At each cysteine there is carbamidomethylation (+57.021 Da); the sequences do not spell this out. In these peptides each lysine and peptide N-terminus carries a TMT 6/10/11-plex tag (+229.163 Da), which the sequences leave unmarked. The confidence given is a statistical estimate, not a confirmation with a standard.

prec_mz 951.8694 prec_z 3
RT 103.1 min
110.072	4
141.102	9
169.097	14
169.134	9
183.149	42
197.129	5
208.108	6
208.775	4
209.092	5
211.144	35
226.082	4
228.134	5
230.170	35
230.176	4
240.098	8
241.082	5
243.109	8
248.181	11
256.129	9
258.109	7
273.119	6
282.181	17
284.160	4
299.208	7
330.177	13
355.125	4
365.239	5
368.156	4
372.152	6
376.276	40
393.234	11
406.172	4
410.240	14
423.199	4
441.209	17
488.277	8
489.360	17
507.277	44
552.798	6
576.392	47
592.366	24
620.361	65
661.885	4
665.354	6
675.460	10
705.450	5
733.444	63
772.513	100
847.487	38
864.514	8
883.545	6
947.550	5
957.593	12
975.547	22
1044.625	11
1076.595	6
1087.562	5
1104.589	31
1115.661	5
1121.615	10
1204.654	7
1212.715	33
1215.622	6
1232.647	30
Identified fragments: 376.276 is y1 +K, 489.360 is y2 +L, 576.392 is y3 +S, 675.460 is y4 +V, 772.513 is y5 +P, 957.593 is y7 +GQ, 1044.625 is y8 +S, 1115.661 is y9 +A, 1212.715 is y10 +P, 393.234 is b1 +Y, 507.277 is b2 +N, 620.361 is b3 +I, 733.444 is b4 +L, 847.487 is b5 +N, 975.547 is b6 +Q, 1104.589 is b7 +E, 1232.647 is b8 +Q, 883.545 is y6-NH3, 661.885 is y11-H2O 2+, 1087.562 is b7-NH3, 1215.622 is b8-NH3, 365.239 is a1, 592.366 is a3, 705.450 is a4, 947.550 is a6, 1076.595 is a7, 1204.654 is a8, 141.102 is int. PA-CO, 169.097 is int. PA, 169.134 is int. PV-CO, 183.149 is int. PL-CO, 197.129 is int. PV, 211.144 is int. PL, 228.134 is int. NI, 240.098 is int. QE-H2O, 243.109 is int. NQ, 256.129 is int. PAS, 258.109 is int. QE, 273.119 is int. SGQ, 282.181 is int. PLA, 284.160 is int. PVS, 372.152 is int. NQE, 410.240 is int. QPLA, 441.209 is int. PASGQ, 230.170 is cleaved tag
Best hit: YNILNQEQPLAQPASGQPVSLK
Certainty: 0.99
Alternative assignments: none
PTMs: only the fixed ones
Explained intensity: 89%
Bond coverage: 17 of 21
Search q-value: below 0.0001
From protein: Cell surface A33 antigen (GPA33, Q99795)
Position in protein: 178-199
Protein's organism: Homo sapiens
Observed mass: 2852.586 Da
Stretches of unproven order: P9-Q12, G16-Q17

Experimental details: Sample origin: Homo sapiens. The sample: run type: fraction series; material: cells; fraction: 6. The peptides result from digestion with trypsin. Which instrument and fragmentation? Q Exactive HF and HCD.